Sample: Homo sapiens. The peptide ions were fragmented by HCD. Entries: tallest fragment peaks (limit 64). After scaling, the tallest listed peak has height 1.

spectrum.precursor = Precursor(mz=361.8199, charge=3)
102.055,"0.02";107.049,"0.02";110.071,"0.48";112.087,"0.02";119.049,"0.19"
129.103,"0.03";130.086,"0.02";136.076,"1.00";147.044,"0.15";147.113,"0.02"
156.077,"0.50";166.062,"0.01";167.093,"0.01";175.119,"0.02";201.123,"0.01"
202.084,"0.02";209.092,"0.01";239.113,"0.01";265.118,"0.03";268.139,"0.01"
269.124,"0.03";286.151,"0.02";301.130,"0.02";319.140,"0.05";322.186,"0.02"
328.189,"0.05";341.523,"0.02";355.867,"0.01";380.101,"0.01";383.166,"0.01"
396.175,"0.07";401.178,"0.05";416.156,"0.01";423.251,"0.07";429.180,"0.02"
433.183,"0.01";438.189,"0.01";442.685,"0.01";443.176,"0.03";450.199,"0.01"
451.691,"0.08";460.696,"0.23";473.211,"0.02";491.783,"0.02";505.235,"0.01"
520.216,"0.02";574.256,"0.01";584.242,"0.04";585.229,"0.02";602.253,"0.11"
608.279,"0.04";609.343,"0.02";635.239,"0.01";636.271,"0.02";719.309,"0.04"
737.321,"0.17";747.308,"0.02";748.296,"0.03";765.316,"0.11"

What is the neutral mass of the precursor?
Neutral mass = 3 × (m/z − 1.00728) = 1082.438 Da.

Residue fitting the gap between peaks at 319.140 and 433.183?
The observed gap, 114.043, agrees with the residue mass of asparagine (N), 114.043.

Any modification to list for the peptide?
No, there is none to report.

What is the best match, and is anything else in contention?
1) YERDSNYH (99%)

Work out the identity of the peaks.
m/z 136.076: imm Y
m/z 156.077: y1
m/z 110.071: imm H
m/z 460.696: y7^2+
m/z 737.321: a6
m/z 765.316: b6
m/z 451.691: y7-H2O^2+
m/z 396.175: y6^2+
m/z 401.178: internal-ERD
m/z 319.140: y2
m/z 265.118: a2
m/z 748.296: b6-NH3
m/z 520.216: y4
m/z 747.308: b6-H2O
m/z 112.087: imm R-NH3
m/z 286.151: internal-ER
m/z 473.211: internal-RDSN
m/z 301.130: y2-H2O
m/z 202.084: internal-SN
m/z 102.055: imm E
m/z 635.239: y5
m/z 433.183: y3
m/z 383.166: b6^2+
m/z 268.139: internal-ER-H2O
m/z 416.156: y3-NH3

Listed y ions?
y1, y2, y3, y4, y5, y6 and y7.